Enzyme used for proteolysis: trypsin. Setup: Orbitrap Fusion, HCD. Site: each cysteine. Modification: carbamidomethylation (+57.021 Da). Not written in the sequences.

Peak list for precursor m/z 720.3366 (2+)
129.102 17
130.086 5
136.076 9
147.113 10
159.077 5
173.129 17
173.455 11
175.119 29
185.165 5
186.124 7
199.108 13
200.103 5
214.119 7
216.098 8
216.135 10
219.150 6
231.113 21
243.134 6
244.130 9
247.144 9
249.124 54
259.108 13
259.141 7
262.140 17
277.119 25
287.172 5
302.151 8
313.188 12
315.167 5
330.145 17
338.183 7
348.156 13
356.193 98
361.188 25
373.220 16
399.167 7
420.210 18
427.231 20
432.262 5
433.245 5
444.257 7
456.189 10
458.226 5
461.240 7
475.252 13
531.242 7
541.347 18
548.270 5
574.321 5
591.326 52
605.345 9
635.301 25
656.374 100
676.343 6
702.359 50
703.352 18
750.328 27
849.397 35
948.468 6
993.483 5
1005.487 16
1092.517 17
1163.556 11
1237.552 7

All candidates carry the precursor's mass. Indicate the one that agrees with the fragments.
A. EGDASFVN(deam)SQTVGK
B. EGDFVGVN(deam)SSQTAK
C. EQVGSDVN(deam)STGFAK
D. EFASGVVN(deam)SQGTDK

D = EFASGVVN(deam)SQGTDK.

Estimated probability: 99%
Fragment ions: 129.102 = y1-H2O; 130.086 = y1-NH3; 147.113 = y1; 216.098 = int. ASG; 244.130 = y2-H2O; 249.124 = a2; 259.108 = b2-H2O; 262.140 = y2; 277.119 = b2; 315.167 = int. ASGV; 330.145 = b3-H2O; 348.156 = b3; 420.210 = y4; 531.242 = y5-NH3; 548.270 = y5; 635.301 = y6; 750.328 = y7; 849.397 = y8; 948.468 = y9; 1005.487 = y10; 1092.517 = y11; 1163.556 = y12